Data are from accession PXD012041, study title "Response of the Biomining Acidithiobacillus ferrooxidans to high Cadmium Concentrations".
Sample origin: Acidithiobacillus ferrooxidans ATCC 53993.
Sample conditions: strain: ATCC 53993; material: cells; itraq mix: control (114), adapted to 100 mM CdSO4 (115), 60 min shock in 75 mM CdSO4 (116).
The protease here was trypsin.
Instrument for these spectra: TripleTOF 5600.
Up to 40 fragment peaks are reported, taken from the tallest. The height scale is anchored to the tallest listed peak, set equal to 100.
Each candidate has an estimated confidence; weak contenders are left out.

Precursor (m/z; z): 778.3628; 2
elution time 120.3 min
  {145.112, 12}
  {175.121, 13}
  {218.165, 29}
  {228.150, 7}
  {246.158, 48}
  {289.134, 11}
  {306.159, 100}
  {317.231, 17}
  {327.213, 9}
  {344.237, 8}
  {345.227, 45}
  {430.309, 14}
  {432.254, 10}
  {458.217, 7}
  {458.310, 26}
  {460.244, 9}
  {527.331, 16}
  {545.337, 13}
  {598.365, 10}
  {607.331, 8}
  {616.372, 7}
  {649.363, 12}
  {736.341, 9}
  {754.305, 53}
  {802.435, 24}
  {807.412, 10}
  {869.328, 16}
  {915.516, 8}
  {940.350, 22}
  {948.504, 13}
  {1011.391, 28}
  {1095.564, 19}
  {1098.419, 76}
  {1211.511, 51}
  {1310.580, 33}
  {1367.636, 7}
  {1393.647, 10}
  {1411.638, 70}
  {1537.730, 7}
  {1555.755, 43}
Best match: [iTRAQ4plex]-TVLSAADIAC[Methylthio]DMR
Estimated probability: 99%
Could also be: -
Modifications: an iTRAQ 4-plex tag on the N-terminus and methylthio (MMTS) blocking on C10 | Monoisotopic mass: 1554.7326 Da | Mass error: -13.8 ppm | Intensity explained: 72% | Backbone bonds with an ion: 10 of 12 | Protein: Small ribosomal subunit protein uS13 (rpsM, B5EM96) | Residues: 32-44 | Taxon: Acidithiobacillus ferrooxidans | Precursor neutral mass: 1554.711 Da
Assigned peaks: 175.121 (y1); 218.165 (a1); 246.158 (b1); 289.134 (y2-NH3); 306.159 (y2); 317.231 (a2); 327.213 (b2-H2O); 345.227 (b2); 430.309 (a3); 458.310 (b3); 527.331 (b4-H2O); 545.337 (b4); 598.365 (b5-H2O); 616.372 (b5); 754.305 (y6); 802.435 (b7); 869.328 (y7); 915.516 (b8); 940.350 (y8); 1011.391 (y9); 1098.419 (y10); 1211.511 (y11); 1310.580 (y12)